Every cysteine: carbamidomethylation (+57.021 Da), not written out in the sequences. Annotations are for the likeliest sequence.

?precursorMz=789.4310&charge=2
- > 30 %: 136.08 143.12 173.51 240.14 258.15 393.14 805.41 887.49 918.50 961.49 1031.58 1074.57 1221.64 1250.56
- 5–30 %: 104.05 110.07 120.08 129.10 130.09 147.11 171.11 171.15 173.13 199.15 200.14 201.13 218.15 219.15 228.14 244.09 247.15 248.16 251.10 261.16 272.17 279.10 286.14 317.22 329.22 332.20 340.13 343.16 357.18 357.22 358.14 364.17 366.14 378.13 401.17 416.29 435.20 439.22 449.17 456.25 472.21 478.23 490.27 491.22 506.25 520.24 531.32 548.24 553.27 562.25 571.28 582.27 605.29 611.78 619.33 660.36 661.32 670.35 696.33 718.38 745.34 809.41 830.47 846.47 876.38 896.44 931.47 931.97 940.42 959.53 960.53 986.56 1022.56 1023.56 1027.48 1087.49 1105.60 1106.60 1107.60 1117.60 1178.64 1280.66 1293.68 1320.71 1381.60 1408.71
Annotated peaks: y1 +K (147.11) | y2 +T (248.16) | y4 +EE (506.25) | y5 +L (619.33) | y7 +NI (846.47) | y8 +D (961.49) | y9 +L (1074.57) | y10 +F (1221.64) | y11 +V (1320.71) | b3 +GTV (258.15) | b4 +V (357.22) | b9 (959.53) | y1-H2O (129.10) | y1-NH3 (130.09) | b3-H2O (240.14) | a4 (329.22) | internal LDN (343.16) | internal LDNI (456.25) | imm(F) (120.08) | b9 iso1 (960.53)
Top candidate: GTVVFLDNILEETK (near certain, 99%)
Modified residues: none
Molecular formula: C71H116N16O24
Calculated monoisotopic mass: 1576.8348 Da
Intensity explained: 26%
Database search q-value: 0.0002
Protein: Arginine--tRNA ligase, cytoplasmic (YDR341C, Q05506)
Species: Saccharomyces cerevisiae
Measured neutral mass: 1576.847 Da
Order taken from the database: G1-V3, N8-I9

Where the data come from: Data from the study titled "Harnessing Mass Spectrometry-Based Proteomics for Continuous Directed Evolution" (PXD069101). Sample from Saccharomyces cerevisiae. Sample details: method: nano C18 LC, Orbitrap Fusion DDA, label-free. The digesting enzyme was trypsin. Fragmentation type: HCD.